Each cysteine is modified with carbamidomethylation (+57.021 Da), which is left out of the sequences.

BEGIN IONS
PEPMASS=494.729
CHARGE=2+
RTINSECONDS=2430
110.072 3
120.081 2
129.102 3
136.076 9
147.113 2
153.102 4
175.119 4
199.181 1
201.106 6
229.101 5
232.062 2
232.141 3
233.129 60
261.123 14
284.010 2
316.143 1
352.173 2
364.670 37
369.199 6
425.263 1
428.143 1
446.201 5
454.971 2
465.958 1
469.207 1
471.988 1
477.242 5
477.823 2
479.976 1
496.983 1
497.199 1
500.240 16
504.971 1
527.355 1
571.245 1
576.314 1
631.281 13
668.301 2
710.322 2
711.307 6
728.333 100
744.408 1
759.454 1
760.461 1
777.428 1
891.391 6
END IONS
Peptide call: PYPMMHGR
Assignment confidence: very strong
Other candidates: none
Formula: C43H65N13O10S2
Explained intensity: 86%
Cleavages seen: 7 of 7
Measured neutral mass: 987.443 Da
Residues whose order the peaks leave open: none
What each peak is:
H immonium 110.072
Y immonium 136.076
y1 175.119
int(PM-CO) 201.106
int(PM) 229.101
y2 232.141
a2 233.129
b2 261.123
y5++ 316.143
y3-NH3 352.173
y6++ 364.670
y3 369.199
y7++ 446.201
int(PMMH) 497.199
y4 500.240
y5 631.281
y6-NH3 711.307
y6 728.333
y7 891.391

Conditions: The sample was sourced from Homo sapiens. Fragmented using HCD.